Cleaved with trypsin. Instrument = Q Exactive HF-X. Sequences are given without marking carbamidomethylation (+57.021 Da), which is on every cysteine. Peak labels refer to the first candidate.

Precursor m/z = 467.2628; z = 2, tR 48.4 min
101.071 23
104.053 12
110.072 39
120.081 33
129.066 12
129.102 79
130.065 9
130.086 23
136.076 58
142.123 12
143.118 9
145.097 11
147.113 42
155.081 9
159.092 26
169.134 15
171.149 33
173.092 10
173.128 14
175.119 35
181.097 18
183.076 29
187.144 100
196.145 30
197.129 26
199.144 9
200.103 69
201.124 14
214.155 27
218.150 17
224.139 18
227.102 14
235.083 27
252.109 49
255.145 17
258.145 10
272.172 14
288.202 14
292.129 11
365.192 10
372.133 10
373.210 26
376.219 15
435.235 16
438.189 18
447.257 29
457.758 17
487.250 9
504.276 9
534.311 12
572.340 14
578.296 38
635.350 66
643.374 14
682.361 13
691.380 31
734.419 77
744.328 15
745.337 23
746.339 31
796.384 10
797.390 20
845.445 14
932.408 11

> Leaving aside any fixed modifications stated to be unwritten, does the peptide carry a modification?
No modification to report.

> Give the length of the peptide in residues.
It has 8 residues.

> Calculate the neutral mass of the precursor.
In daltons, 932.511, from (m/z − 1.00728) × 2.

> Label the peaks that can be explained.
- 175.119: y1
- 272.172: y2
- 435.235: y3
- 635.350: y5
- 734.419: y6
- 200.103: b2
- 255.145: y2-NH3
- 845.445: y7-NH3
- 183.076: b2-NH3
- 101.071: Q immonium
- 136.076: Y immonium

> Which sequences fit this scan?
* AQVTVYPR | 0.99

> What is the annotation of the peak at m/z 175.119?
m/z 175.119 is assigned as y1, that is, the last residue (R), charge 1+.